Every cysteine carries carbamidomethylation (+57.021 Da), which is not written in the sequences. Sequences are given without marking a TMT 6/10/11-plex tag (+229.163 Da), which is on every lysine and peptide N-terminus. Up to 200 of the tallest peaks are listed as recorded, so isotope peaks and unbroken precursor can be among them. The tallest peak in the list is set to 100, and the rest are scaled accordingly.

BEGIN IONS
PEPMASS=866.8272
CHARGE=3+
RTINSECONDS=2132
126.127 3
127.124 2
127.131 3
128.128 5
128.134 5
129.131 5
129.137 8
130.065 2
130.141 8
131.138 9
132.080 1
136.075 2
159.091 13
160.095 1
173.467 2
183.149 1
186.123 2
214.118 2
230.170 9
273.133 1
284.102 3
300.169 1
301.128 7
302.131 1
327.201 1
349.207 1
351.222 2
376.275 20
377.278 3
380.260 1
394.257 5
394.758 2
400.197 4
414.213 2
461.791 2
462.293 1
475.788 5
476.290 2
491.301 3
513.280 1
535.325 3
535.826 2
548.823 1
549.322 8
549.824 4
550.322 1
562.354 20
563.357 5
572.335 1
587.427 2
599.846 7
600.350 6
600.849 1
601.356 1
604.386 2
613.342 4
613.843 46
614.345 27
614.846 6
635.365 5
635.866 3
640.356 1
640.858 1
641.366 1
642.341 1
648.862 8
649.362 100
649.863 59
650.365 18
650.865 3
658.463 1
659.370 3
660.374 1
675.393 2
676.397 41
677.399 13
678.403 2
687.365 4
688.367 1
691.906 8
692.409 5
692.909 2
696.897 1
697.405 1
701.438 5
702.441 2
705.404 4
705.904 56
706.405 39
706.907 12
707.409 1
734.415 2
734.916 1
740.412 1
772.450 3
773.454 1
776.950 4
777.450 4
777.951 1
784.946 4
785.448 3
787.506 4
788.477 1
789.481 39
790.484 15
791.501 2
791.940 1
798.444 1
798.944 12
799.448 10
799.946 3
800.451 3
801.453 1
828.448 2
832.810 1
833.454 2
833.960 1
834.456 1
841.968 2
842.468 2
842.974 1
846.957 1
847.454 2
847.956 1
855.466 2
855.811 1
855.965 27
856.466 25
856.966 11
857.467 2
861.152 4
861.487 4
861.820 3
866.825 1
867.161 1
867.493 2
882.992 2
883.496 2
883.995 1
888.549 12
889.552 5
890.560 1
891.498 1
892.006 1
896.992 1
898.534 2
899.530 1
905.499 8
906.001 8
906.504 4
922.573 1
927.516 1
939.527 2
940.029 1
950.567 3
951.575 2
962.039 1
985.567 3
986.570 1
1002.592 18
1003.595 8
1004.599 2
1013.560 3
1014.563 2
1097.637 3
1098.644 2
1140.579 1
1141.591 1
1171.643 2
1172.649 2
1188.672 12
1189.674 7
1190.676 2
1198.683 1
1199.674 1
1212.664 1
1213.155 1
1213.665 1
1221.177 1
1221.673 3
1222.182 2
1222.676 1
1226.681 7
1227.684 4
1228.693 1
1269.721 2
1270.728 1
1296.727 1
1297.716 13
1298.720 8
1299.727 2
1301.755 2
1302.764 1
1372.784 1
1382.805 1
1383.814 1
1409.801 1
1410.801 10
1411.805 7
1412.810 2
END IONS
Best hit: KAEYFEAIWNVINWK - confident
Modifications: only the fixed ones
Formula: C117[13C]12H191N24[15N]3O29
Monoisotopic mass: 2597.4615 Da
Mass error: -0.7 ppm
Protein match: Superoxide dismutase (CTHT_0019550, G0S339)
Species: Chaetomium thermophilum
Measured neutral mass: 2597.460 Da
Order not shown by the fragments: none
Peak labels:
126.127 tag reporter
127.124 tag reporter
127.131 tag reporter
128.128 tag reporter
128.134 tag reporter
129.131 tag reporter
129.137 tag reporter
130.141 tag reporter
131.138 tag reporter
136.075 Y immonium
159.091 W immonium
160.095 W immonium+i
186.123 internal-NV-CO
214.118 internal-NV
230.170 whole tag
273.133 internal-WN-CO
300.169 internal-IW
301.128 internal-WN
302.131 internal-WN+i
327.201 internal-NVI
376.275 y1
377.278 y1+i
394.257 b3(2+)
394.758 b3(2+)+i
400.197 internal-WNV
414.213 internal-IWN
475.788 b4(2+)
476.290 b4(2+)+i
513.280 internal-IWNV
549.322 b5(2+)
549.824 b5(2+)+i
550.322 b5(2+)+2i
562.354 y2
563.357 y2+i
587.427 b1
613.843 b6(2+)
614.345 b6(2+)+i
614.846 b6(2+)+2i
640.356 b7-H2O(2+)
640.858 b7-H2O(2+)+i
649.362 b7(2+)
649.863 b7(2+)+i
650.365 b7(2+)+2i
650.865 b7(2+)+3i
658.463 b2
659.370 y3-NH3
660.374 y3-NH3+i
676.397 y3
677.399 y3+i
678.403 y3+2i
696.897 b8-H2O(2+)
697.405 b8-H2O(2+)+i
705.904 b8(2+)
706.405 b8(2+)+i
706.907 b8(2+)+2i
707.409 b8(2+)+3i
772.450 y4-NH3
773.454 y4-NH3+i
787.506 b3
789.481 y4
790.484 y4+i
798.944 b9(2+)
799.448 b9(2+)+i
799.946 b9(2+)+2i
800.451 b9(2+)+3i
846.957 b10-H2O(2+)
847.454 b10-NH3(2+)
847.956 b10-NH3(2+)+i
855.965 b10(2+)
856.466 b10(2+)+i
856.966 b10(2+)+2i
857.467 b10(2+)+3i
861.152 prec-NH3(3+)
861.487 prec-NH3(3+)+i
861.820 prec-NH3(3+)+2i
866.825 prec(3+)
867.161 prec(3+)+i
867.493 prec(3+)+2i
888.549 y5
889.552 y5+i
890.560 y5+2i
896.992 b11-NH3(2+)
905.499 b11(2+)
906.001 b11(2+)+i
906.504 b11(2+)+2i
922.573 a4
950.567 b4
951.575 b4+i
962.039 b12(2+)
985.567 y6-NH3
986.570 y6-NH3+i
1002.592 y6
1003.595 y6+i
1004.599 y6+2i
1097.637 b5
1098.644 b5+i
1171.643 y7-NH3
1172.649 y7-NH3+i
1188.672 y7
1189.674 y7+i
1190.676 y7+2i
1198.683 a6
1226.681 b6
1227.684 b6+i
1228.693 b6+2i
1269.721 a7
1270.728 a7+i
1297.716 b7
1298.720 b7+i
1299.727 prec(2+)
1301.755 y8
1302.764 y8+i
1372.784 y9
1382.805 a8
1383.814 a8+i
1410.801 b8
1411.805 b8+i
1412.810 b8+2i

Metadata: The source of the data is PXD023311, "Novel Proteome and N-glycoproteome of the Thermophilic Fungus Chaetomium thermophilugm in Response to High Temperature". Material from Thermochaetoides thermophila was analysed. Experimental condition: strain: CGMCC 3.17990; material: mycelium; medium: CCM medium; time: 3 days growth; temperature: 30, 50 and 55 °C mixed in one TMT set; fraction: 14. Protease for the digest: trypsin. Instrument used: Q Exactive Plus. Fragmentation used: HCD.